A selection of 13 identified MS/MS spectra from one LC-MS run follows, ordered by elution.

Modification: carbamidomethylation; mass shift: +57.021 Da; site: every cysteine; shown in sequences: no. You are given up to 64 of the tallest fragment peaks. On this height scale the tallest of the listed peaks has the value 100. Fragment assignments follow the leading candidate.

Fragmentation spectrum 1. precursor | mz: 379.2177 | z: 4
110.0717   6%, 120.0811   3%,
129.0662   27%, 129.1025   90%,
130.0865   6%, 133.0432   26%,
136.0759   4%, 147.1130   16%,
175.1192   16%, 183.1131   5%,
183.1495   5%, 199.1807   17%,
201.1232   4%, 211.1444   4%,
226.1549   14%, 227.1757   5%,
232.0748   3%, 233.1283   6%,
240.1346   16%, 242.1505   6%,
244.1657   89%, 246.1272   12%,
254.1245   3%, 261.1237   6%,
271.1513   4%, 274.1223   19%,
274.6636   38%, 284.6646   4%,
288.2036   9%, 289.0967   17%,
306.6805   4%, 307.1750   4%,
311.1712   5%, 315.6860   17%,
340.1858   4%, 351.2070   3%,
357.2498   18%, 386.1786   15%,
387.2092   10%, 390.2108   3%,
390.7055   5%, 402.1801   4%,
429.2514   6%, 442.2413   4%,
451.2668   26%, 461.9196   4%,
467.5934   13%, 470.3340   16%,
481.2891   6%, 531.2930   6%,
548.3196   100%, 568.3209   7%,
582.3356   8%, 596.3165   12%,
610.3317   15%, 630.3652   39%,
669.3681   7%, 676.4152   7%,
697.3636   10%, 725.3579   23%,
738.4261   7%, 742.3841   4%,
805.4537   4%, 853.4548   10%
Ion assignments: 175.1192 is y1, 288.2036 is y2, 451.2668 is y3, 548.3196 is y4, 274.6636 is y4^2, 676.4152 is y5, 805.4537 is y6, 429.2514 is y10^3, 467.5934 is y11^3, 596.3165 is b5, 531.2930 is y4-NH3, 201.1232 is a2, 568.3209 is a5, 340.1858 is internal-PLE, 386.1786 is internal-DNR, 481.2891 is internal-NRPL, 136.0759 is Imm-Y
Suggested sequence: IDNRPLEKPYIR, probability 0.99
Formula: C68H112N20O19

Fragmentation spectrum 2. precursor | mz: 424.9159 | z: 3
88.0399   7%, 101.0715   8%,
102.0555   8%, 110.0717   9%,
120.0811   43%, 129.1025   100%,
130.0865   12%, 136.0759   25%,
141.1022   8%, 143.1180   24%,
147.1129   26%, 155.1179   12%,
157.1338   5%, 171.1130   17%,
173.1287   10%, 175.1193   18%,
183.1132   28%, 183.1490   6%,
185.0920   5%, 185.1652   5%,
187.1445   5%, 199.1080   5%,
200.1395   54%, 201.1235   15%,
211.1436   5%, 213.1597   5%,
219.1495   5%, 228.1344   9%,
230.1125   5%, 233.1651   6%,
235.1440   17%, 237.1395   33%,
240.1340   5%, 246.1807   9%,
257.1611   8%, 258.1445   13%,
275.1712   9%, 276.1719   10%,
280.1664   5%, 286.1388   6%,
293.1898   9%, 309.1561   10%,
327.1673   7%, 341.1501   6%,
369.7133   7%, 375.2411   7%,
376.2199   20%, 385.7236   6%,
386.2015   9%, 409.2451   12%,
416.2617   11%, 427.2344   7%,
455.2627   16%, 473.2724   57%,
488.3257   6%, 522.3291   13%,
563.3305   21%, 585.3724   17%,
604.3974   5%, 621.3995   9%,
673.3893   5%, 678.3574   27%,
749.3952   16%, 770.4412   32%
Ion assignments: 147.1129 is y1, 275.1712 is y2, 376.2199 is y3, 473.2724 is y4, 237.1395 is y4^2, 673.3893 is y6, 770.4412 is y7, 385.7236 is y7^2, 228.1344 is b2, 129.1025 is y1-H2O, 130.0865 is y1-NH3, 257.1611 is y2-H2O, 258.1445 is y2-NH3, 455.2627 is y4-H2O, 200.1395 is a2, 309.1561 is internal-PTQ-H2O, 327.1673 is internal-PTQ, 101.0715 is Imm-Q, 120.0811 is Imm-F
Suggested sequence: NLFKPSLPTQK, probability 0.99
Formula: C59H97N15O16

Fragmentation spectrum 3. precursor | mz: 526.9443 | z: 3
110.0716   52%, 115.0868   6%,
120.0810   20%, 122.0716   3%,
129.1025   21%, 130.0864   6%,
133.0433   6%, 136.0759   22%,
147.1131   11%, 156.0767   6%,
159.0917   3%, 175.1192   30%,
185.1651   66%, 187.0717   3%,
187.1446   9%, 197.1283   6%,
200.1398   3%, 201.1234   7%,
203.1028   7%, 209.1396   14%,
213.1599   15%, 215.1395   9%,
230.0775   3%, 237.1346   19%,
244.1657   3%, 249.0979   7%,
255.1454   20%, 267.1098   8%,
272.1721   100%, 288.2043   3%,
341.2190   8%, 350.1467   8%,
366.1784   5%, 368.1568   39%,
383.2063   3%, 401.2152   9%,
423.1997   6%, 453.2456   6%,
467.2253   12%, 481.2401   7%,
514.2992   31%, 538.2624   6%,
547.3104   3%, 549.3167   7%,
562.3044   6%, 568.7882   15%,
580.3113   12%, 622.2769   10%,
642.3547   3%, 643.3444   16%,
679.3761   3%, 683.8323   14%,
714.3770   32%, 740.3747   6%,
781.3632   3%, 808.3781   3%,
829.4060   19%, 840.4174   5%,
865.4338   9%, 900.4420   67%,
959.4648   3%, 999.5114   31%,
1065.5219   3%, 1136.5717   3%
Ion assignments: 175.1192 is y1, 272.1721 is y2, 401.2152 is y3, 514.2992 is y4, 643.3444 is y5, 714.3770 is y6, 829.4060 is y7, 900.4420 is y8, 999.5114 is y9, 1136.5717 is y10, 568.7882 is y10^2, 683.8323 is y12^2, 740.3747 is y13^2, 213.1599 is b2, 580.3113 is b5, 679.3761 is b6, 865.4338 is b8, 1065.5219 is b10, 255.1454 is y2-NH3, 383.2063 is y3-H2O, 562.3044 is b5-H2O, 185.1651 is a2, 187.0717 is internal-AD, 187.1446 is internal-LT-CO, 197.1283 is internal-LT-H2O, 209.1396 is internal-HV-CO, 215.1395 is internal-LT, 237.1346 is internal-HV, 249.0979 is internal-EH-H2O, 267.1098 is internal-EH, 350.1467 is internal-TEH-H2O, 366.1784 is internal-EHV, 368.1568 is internal-TEH, 423.1997 is internal-HVAD, 467.2253 is internal-TEHV, 481.2401 is internal-LTEH, 110.0716 is Imm-H
Suggested sequence: VLTEHVADAELEPR, probability 0.99
Formula: C68H111N19O24

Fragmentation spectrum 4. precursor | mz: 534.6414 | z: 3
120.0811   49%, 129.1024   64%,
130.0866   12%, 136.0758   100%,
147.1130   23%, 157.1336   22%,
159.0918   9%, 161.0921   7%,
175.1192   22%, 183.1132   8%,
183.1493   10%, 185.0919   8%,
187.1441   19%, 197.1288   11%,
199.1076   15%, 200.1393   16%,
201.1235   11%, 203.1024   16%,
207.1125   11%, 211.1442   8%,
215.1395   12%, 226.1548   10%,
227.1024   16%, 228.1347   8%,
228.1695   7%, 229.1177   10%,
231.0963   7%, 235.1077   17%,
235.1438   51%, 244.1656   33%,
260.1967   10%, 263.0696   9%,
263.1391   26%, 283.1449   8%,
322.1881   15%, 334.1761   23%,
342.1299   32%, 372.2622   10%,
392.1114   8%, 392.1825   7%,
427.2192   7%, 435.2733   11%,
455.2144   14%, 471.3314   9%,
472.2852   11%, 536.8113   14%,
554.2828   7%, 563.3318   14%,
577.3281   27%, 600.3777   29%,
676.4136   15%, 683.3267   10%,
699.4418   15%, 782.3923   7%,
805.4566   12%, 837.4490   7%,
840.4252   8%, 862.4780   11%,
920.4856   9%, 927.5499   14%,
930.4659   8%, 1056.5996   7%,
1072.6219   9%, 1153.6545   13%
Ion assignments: 147.1130 is y1, 260.1967 is y2, 187.1441 is y3^2, 1072.6219 is y8, 536.8113 is y8^2, 334.1761 is b6^2, 129.1024 is y1-H2O, 130.0866 is y1-NH3, 215.1395 is a2, 136.0758 is Imm-Y
Suggested sequence: IEVTSHYRDKLLK, probability 0.90
Formula: C72H120N20O21
Probable second peptide in the scan: VYALPEDLVEVKPK [z=3] - 244.1656 is y2, 263.1391 is b2, 372.2622 is y3, 471.3314 is y4, 699.4418 is y6, 927.5499 is y8, 1056.5996 is y9

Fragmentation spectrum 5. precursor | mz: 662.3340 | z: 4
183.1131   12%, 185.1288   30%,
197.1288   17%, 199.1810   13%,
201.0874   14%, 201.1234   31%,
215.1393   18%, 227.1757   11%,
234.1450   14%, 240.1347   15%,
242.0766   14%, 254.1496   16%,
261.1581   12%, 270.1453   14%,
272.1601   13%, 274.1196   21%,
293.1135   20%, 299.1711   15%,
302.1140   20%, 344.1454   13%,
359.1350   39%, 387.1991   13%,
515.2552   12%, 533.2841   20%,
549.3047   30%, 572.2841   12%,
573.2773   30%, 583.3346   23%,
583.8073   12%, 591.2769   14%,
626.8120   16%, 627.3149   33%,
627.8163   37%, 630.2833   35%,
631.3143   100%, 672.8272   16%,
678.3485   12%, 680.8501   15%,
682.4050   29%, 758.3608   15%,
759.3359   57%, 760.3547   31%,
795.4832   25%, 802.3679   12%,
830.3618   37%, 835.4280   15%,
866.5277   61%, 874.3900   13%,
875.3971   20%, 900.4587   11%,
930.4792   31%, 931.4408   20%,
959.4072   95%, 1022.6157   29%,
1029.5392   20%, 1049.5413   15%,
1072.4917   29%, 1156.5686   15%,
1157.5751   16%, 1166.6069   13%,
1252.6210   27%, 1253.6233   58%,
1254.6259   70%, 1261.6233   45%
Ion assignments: 234.1450 is y2, 549.3047 is y5, 678.3485 is y6, 1049.5413 is y9, 1261.6233 is y11, 631.3143 is y11^2, 680.8501 is y12^2, 387.1991 is b3, 515.2552 is b4, 630.2833 is b5, 830.3618 is b7, 959.4072 is b8, 1072.4917 is b9, 900.4587 is y16-NH3^2, 802.3679 is a7, 359.1350 is internal-DGW
Suggested sequence: RETQDEAELLTVPDGWKEPAFSK, probability 0.99
Formula: C117H180N30O40

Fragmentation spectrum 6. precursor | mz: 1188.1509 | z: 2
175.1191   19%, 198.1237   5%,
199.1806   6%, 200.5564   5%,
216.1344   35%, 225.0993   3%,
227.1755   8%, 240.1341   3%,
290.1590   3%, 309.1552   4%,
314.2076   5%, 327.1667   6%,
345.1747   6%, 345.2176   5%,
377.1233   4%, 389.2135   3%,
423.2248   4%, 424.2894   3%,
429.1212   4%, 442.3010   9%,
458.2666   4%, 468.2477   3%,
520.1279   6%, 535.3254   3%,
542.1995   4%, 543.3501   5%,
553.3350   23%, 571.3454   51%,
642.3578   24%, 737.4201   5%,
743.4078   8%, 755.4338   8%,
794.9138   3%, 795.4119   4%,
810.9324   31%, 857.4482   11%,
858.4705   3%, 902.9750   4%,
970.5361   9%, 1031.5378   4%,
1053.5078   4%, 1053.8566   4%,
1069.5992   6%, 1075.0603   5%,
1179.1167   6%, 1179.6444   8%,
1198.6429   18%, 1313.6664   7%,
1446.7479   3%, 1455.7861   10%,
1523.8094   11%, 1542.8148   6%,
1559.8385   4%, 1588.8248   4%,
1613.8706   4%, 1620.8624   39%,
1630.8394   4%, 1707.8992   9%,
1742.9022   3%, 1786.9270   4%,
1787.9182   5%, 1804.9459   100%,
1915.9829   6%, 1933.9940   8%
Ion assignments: 175.1191 is y1, 389.2135 is y3, 642.3578 is y6, 743.4078 is y7, 857.4482 is y8, 970.5361 is y9, 1069.5992 is y10, 1198.6429 is y11, 1313.6664 is y12, 1523.8094 is y14, 1620.8624 is y15, 810.9324 is y15^2, 1707.8992 is y16, 1804.9459 is y17, 902.9750 is y17^2, 1933.9940 is y18, 1031.5378 is y19^2, 1075.0603 is y20^2, 227.1755 is b2, 314.2076 is b3, 442.3010 is b4, 571.3454 is b5, 755.4338 is b7, 1786.9270 is y17-H2O, 1787.9182 is y17-NH3, 1915.9829 is y18-H2O, 424.2894 is b4-H2O, 553.3350 is b5-H2O, 737.4201 is b7-H2O, 858.4705 is b16-H2O^2, 199.1806 is a2, 543.3501 is a5, 198.1237 is internal-SK-H2O, 216.1344 is internal-SK, 327.1667 is internal-SKE-H2O, 345.1747 is internal-SKE, 423.2248 is internal-PPID, 468.2477 is internal-PGVVD
Suggested sequence: LLSKEPSPPIDEVINTPGVVDR, probability 0.99
Formula: C105H175N27O35

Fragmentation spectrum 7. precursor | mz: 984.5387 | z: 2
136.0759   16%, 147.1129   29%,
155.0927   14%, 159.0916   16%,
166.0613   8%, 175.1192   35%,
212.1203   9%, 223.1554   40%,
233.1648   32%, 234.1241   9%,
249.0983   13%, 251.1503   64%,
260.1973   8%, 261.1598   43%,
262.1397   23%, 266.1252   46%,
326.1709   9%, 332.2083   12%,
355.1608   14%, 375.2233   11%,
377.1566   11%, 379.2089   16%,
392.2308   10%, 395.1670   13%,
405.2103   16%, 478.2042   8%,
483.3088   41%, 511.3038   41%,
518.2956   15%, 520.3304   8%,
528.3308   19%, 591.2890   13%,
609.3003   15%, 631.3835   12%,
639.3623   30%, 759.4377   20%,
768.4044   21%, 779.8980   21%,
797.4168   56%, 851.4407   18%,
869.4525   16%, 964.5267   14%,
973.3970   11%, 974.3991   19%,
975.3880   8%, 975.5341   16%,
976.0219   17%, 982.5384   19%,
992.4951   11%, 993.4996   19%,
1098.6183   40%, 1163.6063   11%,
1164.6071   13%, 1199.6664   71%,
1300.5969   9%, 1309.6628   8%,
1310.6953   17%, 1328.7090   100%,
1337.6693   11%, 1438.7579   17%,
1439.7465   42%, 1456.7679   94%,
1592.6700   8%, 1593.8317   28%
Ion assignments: 175.1192 is y1, 405.2103 is y3, 518.2956 is y4, 631.3835 is y5, 759.4377 is y6, 1098.6183 is y9, 1199.6664 is y10, 1328.7090 is y11, 1456.7679 is y12, 1593.8317 is y13, 797.4168 is y13^2, 261.1598 is b2, 511.3038 is b4, 639.3623 is b5, 768.4044 is b6, 869.4525 is b7, 982.5384 is b8, 1310.6953 is y11-H2O, 1438.7579 is y12-H2O, 1439.7465 is y12-NH3, 851.4407 is b7-H2O, 964.5267 is b8-H2O, 233.1648 is a2, 483.3088 is a4, 223.1554 is internal-LH-CO, 251.1503 is internal-LH, 266.1252 is internal-HQ, 355.1608 is internal-PEQ, 377.1566 is internal-HQE-H2O, 379.2089 is internal-LHQ, 395.1670 is internal-HQE
Suggested sequence: FLLHQETLPEQLLTER as its M+1 isotope, probability 0.90
Formula: C89H143N23O27

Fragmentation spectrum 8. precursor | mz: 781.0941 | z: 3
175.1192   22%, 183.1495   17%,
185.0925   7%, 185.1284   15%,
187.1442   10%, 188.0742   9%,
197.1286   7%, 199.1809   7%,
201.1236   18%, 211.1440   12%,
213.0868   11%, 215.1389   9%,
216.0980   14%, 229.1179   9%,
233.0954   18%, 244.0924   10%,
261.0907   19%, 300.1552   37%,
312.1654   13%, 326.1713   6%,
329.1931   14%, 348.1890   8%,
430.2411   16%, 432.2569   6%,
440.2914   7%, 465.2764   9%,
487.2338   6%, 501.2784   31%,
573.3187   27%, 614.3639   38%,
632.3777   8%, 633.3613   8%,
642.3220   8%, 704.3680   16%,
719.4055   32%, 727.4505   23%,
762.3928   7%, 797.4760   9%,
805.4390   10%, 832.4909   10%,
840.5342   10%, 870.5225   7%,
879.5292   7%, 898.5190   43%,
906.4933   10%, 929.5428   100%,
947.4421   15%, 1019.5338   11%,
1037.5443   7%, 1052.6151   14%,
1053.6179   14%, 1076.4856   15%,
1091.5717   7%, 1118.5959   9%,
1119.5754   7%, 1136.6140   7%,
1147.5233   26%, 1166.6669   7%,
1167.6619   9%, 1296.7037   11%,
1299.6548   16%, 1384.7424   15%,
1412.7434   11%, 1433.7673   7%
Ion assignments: 175.1192 is y1, 432.2569 is y4, 632.3777 is y6, 719.4055 is y7, 832.4909 is y8, 929.5428 is y9, 465.2764 is y9^2, 898.5190 is b8, 1299.6548 is b12, 1412.7434 is b13, 614.3639 is y6-H2O, 870.5225 is a8, 1384.7424 is a13
Suggested sequence: TPGYRPLLPSCGLPLSTVSAVR, probability 0.90
Formula: C104H173N29O30S

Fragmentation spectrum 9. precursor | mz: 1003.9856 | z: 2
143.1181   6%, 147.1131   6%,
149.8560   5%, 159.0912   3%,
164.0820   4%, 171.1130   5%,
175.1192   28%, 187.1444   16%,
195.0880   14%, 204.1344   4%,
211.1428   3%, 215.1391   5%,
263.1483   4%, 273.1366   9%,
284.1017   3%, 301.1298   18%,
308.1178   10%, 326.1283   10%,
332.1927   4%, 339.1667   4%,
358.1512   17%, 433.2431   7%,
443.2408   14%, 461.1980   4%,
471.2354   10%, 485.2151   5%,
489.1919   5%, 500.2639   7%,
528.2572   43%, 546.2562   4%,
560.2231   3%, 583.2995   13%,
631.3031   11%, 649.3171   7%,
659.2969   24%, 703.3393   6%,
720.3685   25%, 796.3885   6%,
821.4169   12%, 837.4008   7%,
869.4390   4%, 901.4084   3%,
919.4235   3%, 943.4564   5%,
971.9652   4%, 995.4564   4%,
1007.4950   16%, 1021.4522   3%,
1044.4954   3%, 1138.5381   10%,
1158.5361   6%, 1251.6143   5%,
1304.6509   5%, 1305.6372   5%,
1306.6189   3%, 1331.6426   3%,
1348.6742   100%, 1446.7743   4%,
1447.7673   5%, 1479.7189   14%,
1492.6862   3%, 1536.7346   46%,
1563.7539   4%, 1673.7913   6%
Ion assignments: 175.1192 is y1, 720.3685 is y6, 821.4169 is y7, 1007.4950 is y8, 1138.5381 is y9, 1251.6143 is y10, 1348.6742 is y11, 1479.7189 is y12, 1536.7346 is y13, 1673.7913 is y14, 837.4008 is y14^2, 171.1130 is b2, 471.2354 is b4, 528.2572 is b5, 659.2969 is b6, 869.4390 is b8, 703.3393 is y6-NH3, 1331.6426 is y11-NH3, 143.1181 is a2, 443.2408 is a4, 500.2639 is a5, 631.3031 is a6, 195.0880 is internal-HG, 211.1428 is internal-PL, 273.1366 is internal-YH-CO, 301.1298 is internal-YH, 326.1283 is internal-HGM, 358.1512 is internal-YHG, 489.1919 is internal-YHGM, 546.2562 is internal-PGYLD, 159.0912 is Imm-W
Suggested sequence: AVYHGMPLMWTPGYLDR, probability 0.99
Formula: C93H135N23O23S2

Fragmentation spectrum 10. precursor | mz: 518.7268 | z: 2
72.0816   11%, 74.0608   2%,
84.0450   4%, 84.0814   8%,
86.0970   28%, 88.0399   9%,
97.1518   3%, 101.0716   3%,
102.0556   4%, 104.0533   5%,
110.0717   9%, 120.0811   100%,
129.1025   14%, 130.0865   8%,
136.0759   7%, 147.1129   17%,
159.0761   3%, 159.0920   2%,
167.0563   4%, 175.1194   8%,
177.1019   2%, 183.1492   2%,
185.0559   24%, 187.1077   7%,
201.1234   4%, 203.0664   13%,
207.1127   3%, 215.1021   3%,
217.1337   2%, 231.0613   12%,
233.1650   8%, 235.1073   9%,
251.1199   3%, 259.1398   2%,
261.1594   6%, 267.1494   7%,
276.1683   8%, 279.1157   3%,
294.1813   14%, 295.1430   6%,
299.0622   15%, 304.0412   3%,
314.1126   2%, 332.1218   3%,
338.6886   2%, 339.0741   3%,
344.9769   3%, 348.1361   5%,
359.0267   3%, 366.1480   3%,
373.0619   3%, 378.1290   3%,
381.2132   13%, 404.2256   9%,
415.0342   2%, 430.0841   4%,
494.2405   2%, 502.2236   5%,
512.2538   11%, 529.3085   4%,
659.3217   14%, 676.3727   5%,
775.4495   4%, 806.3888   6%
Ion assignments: 147.1129 is y1, 294.1813 is y2, 381.2132 is y3, 512.2538 is y4, 659.3217 is y5, 806.3888 is y6, 231.0613 is b2, 378.1290 is b3, 129.1025 is y1-H2O, 130.0865 is y1-NH3, 276.1683 is y2-H2O, 494.2405 is y4-H2O, 88.0399 is a1, 203.0664 is a2, 207.1127 is internal-SF-CO, 235.1073 is internal-SF, 251.1199 is internal-FM-CO, 267.1494 is internal-FF-CO, 279.1157 is internal-FM, 295.1430 is internal-FF, 348.1361 is internal-FMS-H2O, 366.1480 is internal-FMS, 84.0814 is Imm-K-NH3, 104.0533 is Imm-M, 120.0811 is Imm-F
Suggested sequence: DDFFMSFK, probability 0.99
Formula: C49H65N9O14S

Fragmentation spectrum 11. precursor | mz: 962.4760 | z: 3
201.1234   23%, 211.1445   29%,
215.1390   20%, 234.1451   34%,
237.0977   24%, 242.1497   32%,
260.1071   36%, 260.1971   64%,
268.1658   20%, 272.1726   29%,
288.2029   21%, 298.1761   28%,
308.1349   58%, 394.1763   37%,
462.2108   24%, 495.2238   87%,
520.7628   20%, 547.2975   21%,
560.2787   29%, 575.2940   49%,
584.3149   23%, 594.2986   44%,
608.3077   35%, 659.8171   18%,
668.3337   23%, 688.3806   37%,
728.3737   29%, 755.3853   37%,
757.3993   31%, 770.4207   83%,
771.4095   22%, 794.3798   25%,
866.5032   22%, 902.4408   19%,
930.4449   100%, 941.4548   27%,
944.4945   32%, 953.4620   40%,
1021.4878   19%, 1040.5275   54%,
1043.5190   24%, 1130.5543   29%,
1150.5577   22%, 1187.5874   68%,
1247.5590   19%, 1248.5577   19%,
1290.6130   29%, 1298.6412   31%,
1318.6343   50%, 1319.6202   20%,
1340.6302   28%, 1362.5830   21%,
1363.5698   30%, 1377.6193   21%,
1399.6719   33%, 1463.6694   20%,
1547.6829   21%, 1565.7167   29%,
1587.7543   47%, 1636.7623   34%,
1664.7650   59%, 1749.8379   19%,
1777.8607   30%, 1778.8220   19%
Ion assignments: 272.1726 is y2, 560.2787 is y5, 770.4207 is y7, 930.4449 is y8, 1043.5190 is y9, 1130.5543 is y10, 1290.6130 is y11, 1377.6193 is y12, 1587.7543 is y14, 794.3798 is y14^2, 242.1497 is b2, 1298.6412 is b13, 298.1761 is internal-PLS
Suggested sequence: LQIASGPQEMSGVPLSCSICPLSSNPR, probability 0.90
Formula: C120H201N35O41S3

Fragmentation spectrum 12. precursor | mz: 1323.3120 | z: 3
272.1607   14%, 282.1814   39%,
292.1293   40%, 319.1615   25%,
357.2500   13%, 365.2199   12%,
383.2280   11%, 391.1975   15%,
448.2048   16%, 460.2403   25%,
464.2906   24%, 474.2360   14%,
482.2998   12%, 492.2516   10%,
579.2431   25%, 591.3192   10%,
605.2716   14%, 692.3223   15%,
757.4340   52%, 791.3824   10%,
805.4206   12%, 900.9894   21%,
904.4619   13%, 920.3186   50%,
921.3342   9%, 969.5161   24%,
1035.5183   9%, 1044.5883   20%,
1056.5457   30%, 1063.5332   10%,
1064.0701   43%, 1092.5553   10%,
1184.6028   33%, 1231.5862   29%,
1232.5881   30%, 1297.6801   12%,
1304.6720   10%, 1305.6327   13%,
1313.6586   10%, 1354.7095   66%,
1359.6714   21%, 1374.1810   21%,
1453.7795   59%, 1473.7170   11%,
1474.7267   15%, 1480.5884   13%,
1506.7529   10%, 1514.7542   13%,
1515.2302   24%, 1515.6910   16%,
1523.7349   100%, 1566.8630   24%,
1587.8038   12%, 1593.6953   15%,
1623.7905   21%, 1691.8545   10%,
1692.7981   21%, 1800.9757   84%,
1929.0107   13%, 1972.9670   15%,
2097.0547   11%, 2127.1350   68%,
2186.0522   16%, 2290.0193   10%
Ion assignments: 757.4340 is y7, 969.5161 is y9, 1056.5457 is y10, 1184.6028 is y11, 1297.6801 is y12, 1354.7095 is y13, 1453.7795 is y14, 1566.8630 is y15, 1800.9757 is y17, 900.9894 is y17^2, 2127.1350 is y20, 1064.0701 is y20^2, 1374.1810 is y26^2, 1523.7349 is y29^2, 1623.7905 is y31^2, 591.3192 is b5, 1515.2302 is y29-NH3^2, 282.1814 is b3-H2O, 791.3824 is b7-H2O, 904.4619 is b8-H2O, 292.1293 is internal-YQ, 391.1975 is internal-VYQ
Suggested sequence: VTVYQMSLPSDSTGMEDPTQPHIVGIQSPDQQAALAR, probability 0.90
Formula: C169H271N47O59S2

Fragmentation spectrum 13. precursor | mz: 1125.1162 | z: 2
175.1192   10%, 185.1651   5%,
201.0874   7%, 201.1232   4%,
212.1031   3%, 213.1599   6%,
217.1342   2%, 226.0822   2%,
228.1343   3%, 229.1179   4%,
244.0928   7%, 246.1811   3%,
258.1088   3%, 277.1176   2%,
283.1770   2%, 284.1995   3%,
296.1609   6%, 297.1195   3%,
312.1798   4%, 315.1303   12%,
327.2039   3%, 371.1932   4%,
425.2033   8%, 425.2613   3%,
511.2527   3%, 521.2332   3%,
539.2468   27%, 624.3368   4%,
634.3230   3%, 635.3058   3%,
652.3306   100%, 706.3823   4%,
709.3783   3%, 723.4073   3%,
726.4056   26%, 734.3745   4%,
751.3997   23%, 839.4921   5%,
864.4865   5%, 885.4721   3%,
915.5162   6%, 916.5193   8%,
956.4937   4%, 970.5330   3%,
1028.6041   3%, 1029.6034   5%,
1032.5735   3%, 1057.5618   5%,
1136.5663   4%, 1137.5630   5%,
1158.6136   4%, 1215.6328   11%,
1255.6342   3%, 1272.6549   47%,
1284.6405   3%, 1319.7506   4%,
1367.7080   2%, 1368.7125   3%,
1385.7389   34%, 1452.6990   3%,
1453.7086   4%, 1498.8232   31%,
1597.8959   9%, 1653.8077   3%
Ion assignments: 175.1192 is y1, 312.1798 is y2, 425.2613 is y3, 726.4056 is y6, 839.4921 is y7, 970.5330 is y8, 1057.5618 is y9, 1158.6136 is y10, 1215.6328 is y11, 1272.6549 is y12, 1385.7389 is y13, 1498.8232 is y14, 1597.8959 is y15, 296.1609 is b3, 425.2033 is b4, 539.2468 is b5, 652.3306 is b6, 751.3997 is b7, 864.4865 is b8, 709.3783 is y6-NH3, 1255.6342 is y12-NH3, 1368.7125 is y13-NH3, 521.2332 is b5-H2O, 634.3230 is b6-H2O, 635.3058 is b6-NH3, 734.3745 is b7-NH3, 511.2527 is a5, 624.3368 is a6, 723.4073 is a7, 185.1651 is internal-LV-CO, 201.0874 is internal-AE, 213.1599 is internal-LV, 226.0822 is internal-EN-H2O, 228.1343 is internal-NL, 244.0928 is internal-EN, 284.1995 is internal-IIG, 297.1195 is internal-AEN-H2O, 315.1303 is internal-AEN, 327.2039 is internal-NLV
Suggested sequence: (pyro)-QLAENLVIIGGTSMLPGFLHR, probability 0.99
Formula: C102H165N27O28S

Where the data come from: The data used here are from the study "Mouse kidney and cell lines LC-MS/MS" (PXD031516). Sample: Mus musculus. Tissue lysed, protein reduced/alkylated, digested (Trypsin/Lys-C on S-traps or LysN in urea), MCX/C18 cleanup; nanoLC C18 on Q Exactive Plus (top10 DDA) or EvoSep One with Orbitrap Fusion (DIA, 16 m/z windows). Recorded for this sample: genotype: wild type. Cleavage enzyme: trypsin. The method of fragmentation was HCD.